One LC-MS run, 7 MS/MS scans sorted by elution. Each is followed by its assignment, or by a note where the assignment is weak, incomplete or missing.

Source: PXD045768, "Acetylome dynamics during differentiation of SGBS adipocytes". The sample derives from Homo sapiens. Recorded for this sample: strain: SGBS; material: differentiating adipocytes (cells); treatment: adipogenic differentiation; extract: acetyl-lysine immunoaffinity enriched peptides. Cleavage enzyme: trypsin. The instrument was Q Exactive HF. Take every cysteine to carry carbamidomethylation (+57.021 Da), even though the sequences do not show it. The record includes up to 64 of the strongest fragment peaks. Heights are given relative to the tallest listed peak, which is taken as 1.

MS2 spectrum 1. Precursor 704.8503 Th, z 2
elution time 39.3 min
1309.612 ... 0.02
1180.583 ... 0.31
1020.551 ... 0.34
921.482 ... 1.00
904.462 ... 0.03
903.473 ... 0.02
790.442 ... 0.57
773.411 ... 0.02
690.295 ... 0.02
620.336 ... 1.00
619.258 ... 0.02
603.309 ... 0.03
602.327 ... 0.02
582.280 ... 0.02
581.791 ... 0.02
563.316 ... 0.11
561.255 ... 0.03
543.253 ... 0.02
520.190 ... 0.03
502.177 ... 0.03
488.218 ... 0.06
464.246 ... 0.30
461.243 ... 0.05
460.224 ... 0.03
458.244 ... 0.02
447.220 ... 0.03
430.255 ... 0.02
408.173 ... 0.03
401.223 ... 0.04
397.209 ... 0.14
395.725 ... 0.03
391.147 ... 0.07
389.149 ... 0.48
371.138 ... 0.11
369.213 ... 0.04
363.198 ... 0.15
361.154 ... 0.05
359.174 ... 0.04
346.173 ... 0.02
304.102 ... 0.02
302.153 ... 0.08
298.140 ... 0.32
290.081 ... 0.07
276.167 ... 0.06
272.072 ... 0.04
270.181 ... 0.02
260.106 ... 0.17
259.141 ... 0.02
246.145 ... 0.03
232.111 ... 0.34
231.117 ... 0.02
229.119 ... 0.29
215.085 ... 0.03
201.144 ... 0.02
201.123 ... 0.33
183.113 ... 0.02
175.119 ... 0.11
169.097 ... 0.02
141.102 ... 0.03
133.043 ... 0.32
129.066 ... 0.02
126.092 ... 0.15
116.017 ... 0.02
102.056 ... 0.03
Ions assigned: Imm-E (102.056); Imm-K(ac)-NH3 (126.092); Imm-C(cam) (133.043); y1 (175.119); a2 (201.123); b2 (229.119); int(VM) (231.117); int(CV-CO) (232.111); y2-NH3 (259.141); int(CV) (260.106); int(EC-H2O) (272.072); y2 (276.167); int(EC) (290.081); int(MK[Acetyl]) (302.153); y3-NH3 (346.173); int(MK[Acetyl]G) (359.174); a3 (361.154); y3 (363.198); b3-H2O (371.138); b3 (389.149); int(CVM) (391.147); y7 2+ (395.725); int(VMK[Acetyl]) (401.223); y4-NH3 (447.220); int(VMK[Acetyl]G) (458.244); a4 (460.224); y8 2+ (461.243); y4 (464.246); b4 (488.218); int(ECVM) (520.190); int(CVMK[Acetyl]) (561.255); y5 (563.316); y10-H2O 2+ (581.791); y10-NH3 2+ (582.280); y6-H2O (602.327); y6-NH3 (603.309); b5 (619.258); y6 (620.336); y7-NH3 (773.411); y7 (790.442); y8-H2O (903.473); y8-NH3 (904.462); y8 (921.482); y9 (1020.551); y10 (1180.583)
ID: VECVMK[Acetyl]GVTSTR
Assignment confidence: high, 99%
Competing matches: none in contention
Elemental formula: C57H101N17O20S2
Intensity explained: 89%
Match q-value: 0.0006

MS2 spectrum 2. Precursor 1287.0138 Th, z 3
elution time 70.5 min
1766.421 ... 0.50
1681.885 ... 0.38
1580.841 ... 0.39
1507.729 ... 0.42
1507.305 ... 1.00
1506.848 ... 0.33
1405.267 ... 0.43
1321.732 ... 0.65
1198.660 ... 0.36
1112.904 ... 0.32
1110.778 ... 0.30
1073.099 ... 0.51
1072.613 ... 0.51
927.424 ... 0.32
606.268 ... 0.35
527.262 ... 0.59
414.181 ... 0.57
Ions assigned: y20 2+ (1073.099); y13 (1321.732); y27 2+ (1405.267); y29 2+ (1507.305); y30 2+ (1580.841); y34 2+ (1766.421)
ID: GGNVGINSFGFGGSNVHIILRPN[Deamidated]TQPPPAPAPHATLPR
Assignment confidence: very low, 25%
Competing matches: GGNVGINSFGFGGSN[Deamidated]VHIILRPNTQPPPAPAPHATLPR (very low, 15%); GGNVGINSFGFGGSNVHIILRPNTQ[Deamidated]PPPAPAPHATLPR (very low, 15%)

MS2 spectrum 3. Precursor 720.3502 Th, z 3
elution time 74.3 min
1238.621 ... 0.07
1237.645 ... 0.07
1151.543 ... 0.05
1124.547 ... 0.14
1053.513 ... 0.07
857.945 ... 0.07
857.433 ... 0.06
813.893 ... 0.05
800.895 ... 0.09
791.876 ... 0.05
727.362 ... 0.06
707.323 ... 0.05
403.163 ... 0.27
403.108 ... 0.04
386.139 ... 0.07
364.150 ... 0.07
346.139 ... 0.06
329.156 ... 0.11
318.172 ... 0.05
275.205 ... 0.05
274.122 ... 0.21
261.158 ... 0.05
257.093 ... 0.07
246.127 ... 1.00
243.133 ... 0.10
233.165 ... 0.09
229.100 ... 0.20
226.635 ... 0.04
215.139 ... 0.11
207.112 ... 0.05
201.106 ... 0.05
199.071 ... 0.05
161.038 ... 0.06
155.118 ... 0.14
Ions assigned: int(LE-CO) (215.139); int(LF-CO) (233.165); int(LE) (243.133); a2 (246.127); int(LF) (261.158); b2 (274.122); y2 (275.205); int(FSE-H2O) (346.139); int(FSE) (364.150); b3 (403.163)
ID: CLELFSELAEDK[Acetyl]ENYKK at M+1
Assignment confidence: very low, 30%
Competing matches: CLELFSELAEDKENYK[Acetyl]K at M+1 (very low, 10%)

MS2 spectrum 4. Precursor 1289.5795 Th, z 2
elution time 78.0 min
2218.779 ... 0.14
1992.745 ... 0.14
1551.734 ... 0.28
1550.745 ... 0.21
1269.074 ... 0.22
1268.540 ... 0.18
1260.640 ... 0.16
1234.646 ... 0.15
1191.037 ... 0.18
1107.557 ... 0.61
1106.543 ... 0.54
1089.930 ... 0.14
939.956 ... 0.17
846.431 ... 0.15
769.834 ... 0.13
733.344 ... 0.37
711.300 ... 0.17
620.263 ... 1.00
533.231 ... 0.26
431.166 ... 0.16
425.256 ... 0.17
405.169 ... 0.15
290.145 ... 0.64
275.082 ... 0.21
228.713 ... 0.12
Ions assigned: y2 (290.145); y3 (405.169); b4 (431.166); y5 (533.231); y6 (620.263); y7 (733.344); y8 (846.431); y10 (1106.543)
ID: GVNCIDYYSGGDK[Acetyl]PYLISGADDR at M+1
Assignment confidence: fairly high, 90%
Competing matches: none in contention
Elemental formula: C111H165N29O40S
Intensity explained: 49%
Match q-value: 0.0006

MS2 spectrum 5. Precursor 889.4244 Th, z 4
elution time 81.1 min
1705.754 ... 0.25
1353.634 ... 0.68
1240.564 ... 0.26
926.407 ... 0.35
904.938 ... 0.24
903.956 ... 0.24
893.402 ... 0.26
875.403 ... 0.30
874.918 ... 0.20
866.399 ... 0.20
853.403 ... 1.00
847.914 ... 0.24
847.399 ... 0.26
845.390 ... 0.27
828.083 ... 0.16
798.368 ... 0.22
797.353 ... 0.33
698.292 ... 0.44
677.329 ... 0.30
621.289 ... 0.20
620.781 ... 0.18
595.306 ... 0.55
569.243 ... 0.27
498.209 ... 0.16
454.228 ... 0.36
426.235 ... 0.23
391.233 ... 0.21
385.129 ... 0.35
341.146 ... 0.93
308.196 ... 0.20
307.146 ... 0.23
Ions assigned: y2 (307.146); int(LPP) (308.196); int(PEN) (341.146); b3 (385.129); int(IPEN) (454.228); b4 (498.209); b5 (569.243); int(PPLTAD) (595.306); b11 2+ (620.781); b12 2+ (677.329); b6 (698.292); b7 (797.353); b15 2+ (847.399); b16 2+ (903.956); b8 (926.407); b11 (1240.564); b12 (1353.634)
ID: SHCIAEVEKDAIPENLPPLTADFAEDK[Acetyl]DVCK at M+1
Assignment confidence: medium, 75%
Competing matches: SHCIAEVEKDAIPEN[Deamidated]LPPLTADFAEDK[Acetyl]DVCK (very low, 15%)

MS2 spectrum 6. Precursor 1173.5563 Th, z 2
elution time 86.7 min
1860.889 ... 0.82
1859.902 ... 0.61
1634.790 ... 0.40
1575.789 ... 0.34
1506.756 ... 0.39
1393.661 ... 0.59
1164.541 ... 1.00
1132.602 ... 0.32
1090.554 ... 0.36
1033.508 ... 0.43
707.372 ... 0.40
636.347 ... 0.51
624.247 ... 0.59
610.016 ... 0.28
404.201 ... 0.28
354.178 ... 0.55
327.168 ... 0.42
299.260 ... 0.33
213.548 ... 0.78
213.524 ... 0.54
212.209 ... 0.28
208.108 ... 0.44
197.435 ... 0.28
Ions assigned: b2-H2O (208.108); b3 (327.168); int(PGAQ) (354.178); b6-NH3 (624.247); y5 (636.347); y6 (707.372); y8 (1033.508); p-H2O 2+ (1164.541); y11 (1393.661); y12 (1506.756); y13 (1634.790); y16 (1859.902)
ID: QPTCPGAQLCTVYYASLNFR
Assignment confidence: fairly high, 90%
Competing matches: none in contention
Elemental formula: C103H156N28O31S2
Intensity explained: 58%
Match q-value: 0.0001

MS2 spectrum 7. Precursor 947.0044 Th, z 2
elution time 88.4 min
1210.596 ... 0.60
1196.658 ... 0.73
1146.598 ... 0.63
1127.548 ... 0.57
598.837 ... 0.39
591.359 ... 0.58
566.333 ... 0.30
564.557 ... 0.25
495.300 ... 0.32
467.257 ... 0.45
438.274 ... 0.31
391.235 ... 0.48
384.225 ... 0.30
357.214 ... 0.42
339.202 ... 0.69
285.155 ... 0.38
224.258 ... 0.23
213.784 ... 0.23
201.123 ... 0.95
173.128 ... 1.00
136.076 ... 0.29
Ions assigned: a2 (173.128); b2 (201.123); int(GVGA) (285.155); b4-H2O (339.202); b4 (357.214); y3 (391.235); b5-H2O (438.274); b6-H2O (495.300); b7-H2O (566.333); y5 (591.359); y11-CH4SO (1146.598); y11 (1210.596)
ID: TVVGVGAVGM[Oxidation]ACAISILMK
Assignment confidence: fairly high, 90%
Competing matches: none in contention
Elemental formula: C81H145N21O24S3
Intensity explained: 66%
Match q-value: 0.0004